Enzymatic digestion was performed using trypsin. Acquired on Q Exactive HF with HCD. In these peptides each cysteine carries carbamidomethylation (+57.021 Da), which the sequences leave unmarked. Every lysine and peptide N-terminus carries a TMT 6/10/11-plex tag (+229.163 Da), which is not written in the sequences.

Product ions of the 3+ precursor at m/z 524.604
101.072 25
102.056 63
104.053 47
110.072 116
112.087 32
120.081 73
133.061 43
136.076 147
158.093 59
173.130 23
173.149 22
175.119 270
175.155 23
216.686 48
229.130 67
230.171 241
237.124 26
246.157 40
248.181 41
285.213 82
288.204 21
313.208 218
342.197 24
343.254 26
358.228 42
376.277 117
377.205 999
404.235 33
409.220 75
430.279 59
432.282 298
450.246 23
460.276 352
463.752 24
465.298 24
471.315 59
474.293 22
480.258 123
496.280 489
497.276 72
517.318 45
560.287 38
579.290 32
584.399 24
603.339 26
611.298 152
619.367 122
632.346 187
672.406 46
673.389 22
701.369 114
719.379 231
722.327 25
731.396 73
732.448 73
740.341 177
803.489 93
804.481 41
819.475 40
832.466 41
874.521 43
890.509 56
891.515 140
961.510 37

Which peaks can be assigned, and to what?
y1 = 175.12, whole tag = 230.17, b5 = 719.38, b4 = 632.35, y6 = 740.34, y5 = 611.30, immonium Y = 136.08, y4 = 480.26, b5-H2O = 701.37, y3 = 409.22, y2-NH3 = 229.13, immonium E = 102.06, y1-NH3 = 158.09, immonium M = 104.05, b3 = 517.32, b6 = 832.47, y2 = 246.16, b7 = 961.51, b2 = 404.24, immonium R-NH3 = 112.09, y6-H2O = 722.33

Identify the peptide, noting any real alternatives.
SSLDSIEMAYAR (high, 99%)

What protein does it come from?
Nuclear pore complex protein Nup93 (Nup93, Q66HC5), residues 176 to 187.

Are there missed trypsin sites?
None were missed.

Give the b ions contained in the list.
b2, b3, b4, b5, b6 and b7.